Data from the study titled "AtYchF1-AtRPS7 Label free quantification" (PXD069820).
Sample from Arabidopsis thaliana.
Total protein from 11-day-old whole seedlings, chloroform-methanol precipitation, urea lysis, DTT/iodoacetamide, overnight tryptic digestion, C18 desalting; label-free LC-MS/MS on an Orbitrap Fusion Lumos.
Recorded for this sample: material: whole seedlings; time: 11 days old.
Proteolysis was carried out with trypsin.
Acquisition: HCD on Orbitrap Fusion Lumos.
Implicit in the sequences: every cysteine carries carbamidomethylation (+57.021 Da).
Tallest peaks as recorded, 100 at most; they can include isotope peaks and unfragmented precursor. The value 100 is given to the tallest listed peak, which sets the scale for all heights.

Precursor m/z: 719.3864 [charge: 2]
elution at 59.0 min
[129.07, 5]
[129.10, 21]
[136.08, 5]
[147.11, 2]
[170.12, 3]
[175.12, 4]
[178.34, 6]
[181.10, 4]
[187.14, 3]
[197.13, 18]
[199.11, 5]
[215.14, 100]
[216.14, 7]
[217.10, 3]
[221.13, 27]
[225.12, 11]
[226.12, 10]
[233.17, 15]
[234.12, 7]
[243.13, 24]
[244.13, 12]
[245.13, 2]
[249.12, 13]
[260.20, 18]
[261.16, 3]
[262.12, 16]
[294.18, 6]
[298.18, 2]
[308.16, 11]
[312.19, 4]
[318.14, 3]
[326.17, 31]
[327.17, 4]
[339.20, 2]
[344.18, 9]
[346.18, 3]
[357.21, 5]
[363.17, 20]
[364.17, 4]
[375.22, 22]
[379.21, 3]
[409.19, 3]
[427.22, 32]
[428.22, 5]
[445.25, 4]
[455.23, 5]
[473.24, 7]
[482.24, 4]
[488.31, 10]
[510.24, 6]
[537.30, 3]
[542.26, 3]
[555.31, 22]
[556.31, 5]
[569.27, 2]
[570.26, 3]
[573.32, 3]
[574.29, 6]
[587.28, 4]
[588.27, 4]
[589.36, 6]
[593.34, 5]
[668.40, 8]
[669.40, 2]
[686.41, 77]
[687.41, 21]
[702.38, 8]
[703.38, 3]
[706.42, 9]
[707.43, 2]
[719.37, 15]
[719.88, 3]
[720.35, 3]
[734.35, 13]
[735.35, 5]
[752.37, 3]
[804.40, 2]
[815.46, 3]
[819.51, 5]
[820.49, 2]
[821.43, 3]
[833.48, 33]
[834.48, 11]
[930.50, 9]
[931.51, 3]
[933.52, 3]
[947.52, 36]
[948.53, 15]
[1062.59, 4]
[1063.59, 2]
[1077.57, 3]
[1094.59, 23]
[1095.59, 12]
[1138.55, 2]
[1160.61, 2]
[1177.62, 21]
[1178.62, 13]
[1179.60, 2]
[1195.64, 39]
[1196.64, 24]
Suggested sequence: FIDDQILTLGFR
Assignment confidence: 0.90
Runners-up: -
Calculated monoisotopic mass: 1436.7664 Da
Mass error: -5.6 ppm
Cleavages seen: 7 of 11
Identified fragments: 175.12 is y1, 379.21 is y3, 593.34 is y5, 706.42 is y6, 819.51 is y7, 1062.59 is y9, 1177.62 is y10, 261.16 is b2, 233.17 is a2, 707.43 is y6+i, 1178.62 is y10+i